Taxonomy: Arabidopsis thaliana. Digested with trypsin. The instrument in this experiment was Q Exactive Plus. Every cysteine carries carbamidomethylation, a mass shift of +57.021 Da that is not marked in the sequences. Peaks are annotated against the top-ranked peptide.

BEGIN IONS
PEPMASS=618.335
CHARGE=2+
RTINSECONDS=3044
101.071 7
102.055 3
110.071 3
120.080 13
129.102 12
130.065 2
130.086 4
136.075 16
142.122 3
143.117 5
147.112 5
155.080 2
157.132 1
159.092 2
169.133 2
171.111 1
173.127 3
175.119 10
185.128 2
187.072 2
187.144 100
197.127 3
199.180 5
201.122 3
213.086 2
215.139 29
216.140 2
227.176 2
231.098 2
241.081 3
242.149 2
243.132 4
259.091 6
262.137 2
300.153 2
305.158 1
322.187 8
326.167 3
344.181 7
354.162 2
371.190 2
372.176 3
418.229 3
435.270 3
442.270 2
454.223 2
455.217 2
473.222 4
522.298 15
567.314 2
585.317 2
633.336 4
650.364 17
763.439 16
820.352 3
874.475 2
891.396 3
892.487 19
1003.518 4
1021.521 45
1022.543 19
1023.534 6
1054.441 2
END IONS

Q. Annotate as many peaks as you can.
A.
* 175.119 = y1+ +R
* 322.187 = y2+ +F
* 435.270 = y3+ +L
* 522.298 = y4+ +S
* 650.364 = y5+ +Q
* 763.439 = y6+ +L
* 892.487 = y7+ +E
* 1021.521 = y8+ +E
* 215.139 = b2+ +TL
* 344.181 = b3+ +E
* 473.222 = b4+ +E
* 305.158 = y2-NH3+
* 633.336 = y5-NH3+
* 874.475 = y7-H2O+
* 1003.518 = y8-H2O+
* 197.127 = b2-H2O+
* 326.167 = b3-H2O+
* 455.217 = b4-H2O+
* 187.144 = a2+
* 173.127 = int SL-CO
* 201.122 = int SL
* 231.098 = int EE-CO
* 241.081 = int EE-H2O
* 242.149 = int LQ
* 243.132 = int LE
* 259.091 = int EE
* 371.190 = int ELQ
* 372.176 = int LEE
* 101.071 = Q immonium
* 102.055 = E immonium
* 120.080 = F immonium

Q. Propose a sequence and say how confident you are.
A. {"TLEELQSLFR": "99%"}

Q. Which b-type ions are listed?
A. b2, b3 and b4.

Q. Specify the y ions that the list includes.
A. y1, y2, y3, y4, y5, y6, y7 and y8.

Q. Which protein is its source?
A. Sugar transporter ERD6-like 6 (At1g75220, Q9FRL3), residues 478 to 487 (other genes whose proteins hold it: 1).

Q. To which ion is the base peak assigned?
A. Assignment for m/z 187.144: a2+, i.e. the first 2 residues (TL), charge 1+, minus CO.